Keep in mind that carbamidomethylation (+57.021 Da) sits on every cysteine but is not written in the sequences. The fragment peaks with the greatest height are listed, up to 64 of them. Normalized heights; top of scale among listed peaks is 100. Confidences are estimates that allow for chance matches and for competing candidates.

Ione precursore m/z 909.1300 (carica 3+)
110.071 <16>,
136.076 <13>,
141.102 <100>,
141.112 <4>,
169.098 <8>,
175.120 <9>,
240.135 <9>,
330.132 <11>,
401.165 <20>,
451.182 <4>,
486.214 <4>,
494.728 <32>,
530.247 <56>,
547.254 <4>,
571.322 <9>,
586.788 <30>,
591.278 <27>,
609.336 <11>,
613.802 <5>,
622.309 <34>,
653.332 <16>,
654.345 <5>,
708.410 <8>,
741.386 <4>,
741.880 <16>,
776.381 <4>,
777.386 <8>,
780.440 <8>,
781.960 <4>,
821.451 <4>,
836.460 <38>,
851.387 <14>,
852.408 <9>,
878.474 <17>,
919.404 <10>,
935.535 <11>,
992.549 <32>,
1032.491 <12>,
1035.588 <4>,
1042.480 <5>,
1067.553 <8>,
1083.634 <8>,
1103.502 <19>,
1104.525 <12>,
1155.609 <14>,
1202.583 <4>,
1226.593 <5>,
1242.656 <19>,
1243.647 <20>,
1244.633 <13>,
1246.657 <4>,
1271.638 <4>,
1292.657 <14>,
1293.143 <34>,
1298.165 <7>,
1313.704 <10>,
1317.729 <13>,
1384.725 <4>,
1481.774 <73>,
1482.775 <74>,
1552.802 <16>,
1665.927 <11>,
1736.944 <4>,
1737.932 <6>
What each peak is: y1 +R at 175.120; y5 at 609.336; y6 +V at 708.410; y8 +GA at 836.460; y9 +V at 935.535; y10 +G at 992.549; y11 +Y at 1155.609; y12 +S at 1242.656; y13 +A at 1313.704; y14 +A at 1384.725; y15 +P at 1481.774; y15++ at 741.386; y16 +A at 1552.802; y17 +L at 1665.927; y18 +A at 1736.944; y21++ +PYH at 1067.553; y25++ at 1292.657; y24-NH3++ at 1202.583; b8-H2O++ at 486.214; b9-H2O at 1042.480; b11-H2O at 1226.593; b11-H2O++ at 613.802; int(APA) at 240.135; int(YTAD) at 451.182; int(PAASYG) at 547.254; H immonium at 110.071; Y immonium at 136.076; y15 isotope at 1482.775
ID: [Acetyl]-VYTADPYHALAPAASYGVGAVASLYR
Estimated confidence: 99%
PTMs: acetylation on the N-terminus; Formula: C126H185N31O37; Explained intensity: 42%; Bonds covered: 16 of 25; Protein's organism: Homo sapiens

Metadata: Taxon: Homo sapiens. Digestion enzyme: trypsin. Frag. method: HCD.